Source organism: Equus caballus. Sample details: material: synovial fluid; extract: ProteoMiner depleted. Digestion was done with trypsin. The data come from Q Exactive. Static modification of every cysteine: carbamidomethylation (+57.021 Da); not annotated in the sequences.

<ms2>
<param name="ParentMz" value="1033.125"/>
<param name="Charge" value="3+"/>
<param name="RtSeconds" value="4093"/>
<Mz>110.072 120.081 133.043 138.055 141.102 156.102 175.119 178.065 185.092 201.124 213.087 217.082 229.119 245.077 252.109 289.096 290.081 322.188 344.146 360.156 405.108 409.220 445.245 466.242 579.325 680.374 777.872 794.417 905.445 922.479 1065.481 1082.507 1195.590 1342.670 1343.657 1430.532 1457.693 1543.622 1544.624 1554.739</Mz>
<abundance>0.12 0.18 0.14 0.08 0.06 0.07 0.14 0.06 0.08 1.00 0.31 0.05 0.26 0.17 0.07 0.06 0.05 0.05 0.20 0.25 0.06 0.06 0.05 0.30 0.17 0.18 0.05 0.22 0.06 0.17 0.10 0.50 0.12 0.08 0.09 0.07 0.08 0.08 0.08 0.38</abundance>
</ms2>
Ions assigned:
175.119	y1
322.188	y2
409.220	y3
466.242	y4
579.325	y5
680.374	y6
794.417	y7
922.479	y8
1082.507	y9
1195.590	y10
1342.670	y11
1457.693	y12
1554.739	y13
777.872	y13++
229.119	b2
344.146	b3
1430.532	b12
1543.622	b13
905.445	y8-NH3
1065.481	y9-NH3
201.124	a2
185.092	internal PD-CO
213.087	internal PD
217.082	internal ES
245.077	internal DE
252.109	internal HN
289.096	internal CQ
290.081	internal EC
360.156	internal PDF
405.108	internal DEC
110.072	immonium H
120.081	immonium F
133.043	immonium C(cam)
1544.624	b13 M+1
Peptide: DIDECESGIHNCLPDFICQNTLGSFR
Confidence: high, 99%
Alternative assignments: none found
PTMs: only the fixed ones | Chemical formula: C129H197N37O46S3 | Explained intensity: 94% | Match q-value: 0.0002 | Order not fixed by the main ion series: D1-I2, E4-C12